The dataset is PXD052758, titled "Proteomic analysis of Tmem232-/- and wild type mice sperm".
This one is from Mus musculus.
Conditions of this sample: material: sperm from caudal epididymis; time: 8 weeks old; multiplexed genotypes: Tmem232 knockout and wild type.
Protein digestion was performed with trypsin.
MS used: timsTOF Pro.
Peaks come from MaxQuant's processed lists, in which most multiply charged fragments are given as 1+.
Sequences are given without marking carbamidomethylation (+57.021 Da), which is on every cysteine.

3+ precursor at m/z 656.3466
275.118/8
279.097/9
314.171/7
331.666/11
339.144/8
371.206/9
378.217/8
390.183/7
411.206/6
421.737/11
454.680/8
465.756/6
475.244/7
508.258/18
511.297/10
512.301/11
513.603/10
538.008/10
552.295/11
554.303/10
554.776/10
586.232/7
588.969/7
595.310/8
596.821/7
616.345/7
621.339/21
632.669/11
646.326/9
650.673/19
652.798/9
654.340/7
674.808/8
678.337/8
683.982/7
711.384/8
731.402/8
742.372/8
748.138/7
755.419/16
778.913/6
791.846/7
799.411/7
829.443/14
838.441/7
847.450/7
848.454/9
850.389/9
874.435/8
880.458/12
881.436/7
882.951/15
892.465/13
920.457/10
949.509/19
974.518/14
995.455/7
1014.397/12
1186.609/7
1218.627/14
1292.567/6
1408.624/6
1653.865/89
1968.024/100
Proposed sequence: ALEPHINAQIMQLHHSK 0.99
Modifications: none; Theoretical neutral mass: 1966.0207 Da; Precursor mass error: -1.4 ppm; Cleavages seen: 10 of 16; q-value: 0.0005; Precursor neutral mass: 1966.018 Da; Stretches of unproven order: L2-E3, H5-N7, A8-Q9, H15-K17
Ion assignments:
1653.865	y14
621.339	y5
650.673	p-NH3^3+
508.258	y4
882.951	y15-H2O^2+
974.518	b9
1218.627	b11
880.458	y7
552.295	y9-H2O^2+
632.669	y16^3+
371.206	y3
731.402	y6-H2O
475.244	LHHS internal
596.821	y10^2+
314.171	b3
778.913	y13^2+